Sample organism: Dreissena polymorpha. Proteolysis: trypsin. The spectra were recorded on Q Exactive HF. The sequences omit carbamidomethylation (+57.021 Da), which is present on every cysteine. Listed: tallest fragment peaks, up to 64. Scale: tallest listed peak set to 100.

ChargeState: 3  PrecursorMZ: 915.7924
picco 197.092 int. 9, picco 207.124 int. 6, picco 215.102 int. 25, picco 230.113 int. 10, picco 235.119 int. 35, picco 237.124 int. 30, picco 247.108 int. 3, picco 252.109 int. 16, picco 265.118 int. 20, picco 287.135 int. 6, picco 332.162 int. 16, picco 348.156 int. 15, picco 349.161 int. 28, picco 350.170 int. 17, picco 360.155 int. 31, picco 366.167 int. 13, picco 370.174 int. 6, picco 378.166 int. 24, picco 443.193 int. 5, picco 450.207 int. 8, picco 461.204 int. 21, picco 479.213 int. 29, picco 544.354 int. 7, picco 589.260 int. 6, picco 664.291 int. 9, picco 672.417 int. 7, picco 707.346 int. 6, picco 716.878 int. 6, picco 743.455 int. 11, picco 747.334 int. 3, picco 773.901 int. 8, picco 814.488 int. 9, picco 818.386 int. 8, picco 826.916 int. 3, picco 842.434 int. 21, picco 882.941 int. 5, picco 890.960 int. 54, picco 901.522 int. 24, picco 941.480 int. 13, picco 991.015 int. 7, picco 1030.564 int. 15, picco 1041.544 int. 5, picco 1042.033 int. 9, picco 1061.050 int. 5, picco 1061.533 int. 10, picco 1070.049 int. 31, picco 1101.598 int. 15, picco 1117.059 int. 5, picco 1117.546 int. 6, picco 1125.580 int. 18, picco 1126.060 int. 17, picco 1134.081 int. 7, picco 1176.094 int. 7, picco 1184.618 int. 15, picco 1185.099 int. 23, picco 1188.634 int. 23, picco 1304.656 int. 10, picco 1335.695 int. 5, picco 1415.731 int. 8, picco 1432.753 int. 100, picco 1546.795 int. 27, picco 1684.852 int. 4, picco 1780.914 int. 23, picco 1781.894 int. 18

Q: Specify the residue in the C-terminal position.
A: Lysine, K.

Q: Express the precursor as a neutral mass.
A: In daltons, 2744.355, from (m/z − 1.00728) × 3.

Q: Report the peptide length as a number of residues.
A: Length: 25 residues.

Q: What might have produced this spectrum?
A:
* (ac)-ATYTQGTVTPHNPFSAESAAQQLRK | very strong

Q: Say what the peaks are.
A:
b2-H2O 197.092
int PH-CO 207.124
b2 215.102
int TQ 230.113
int PH 235.119
int TY-CO 237.124
int TY-H2O 247.108
int HN 252.109
int TY 265.118
int TQG 287.135
int PFS 332.162
int TYT-H2O 348.156
int PHN 349.161
a3 350.170
b3-H2O 360.155
int TYT 366.167
b3 378.166
int TPHN 450.207
b4-H2O 461.204
b4 479.213
y4 544.354
b5-H2O 589.260
b6 664.291
y5 672.417
y13^2+ 716.878
y6 743.455
b7-H2O 747.334
y14^2+ 773.901
y7 814.488
y15^2+ 842.434
y16^2+ 890.960
y8 901.522
y17^2+ 941.480
y18^2+ 991.015
y9 1030.564
y19^2+ 1041.544
y20-H2O^2+ 1061.050
y20-NH3^2+ 1061.533
y20^2+ 1070.049
y10 1101.598
y21^2+ 1134.081
y22-NH3^2+ 1176.094
y11 1188.634
y12 1335.695
y13-NH3 1415.731
y13 1432.753
y14 1546.795
y16 1780.914

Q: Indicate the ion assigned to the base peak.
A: You are looking at y13 at m/z 1432.753, which corresponds to the last 13 residues (PFSAESAAQQLRK), charge 1+.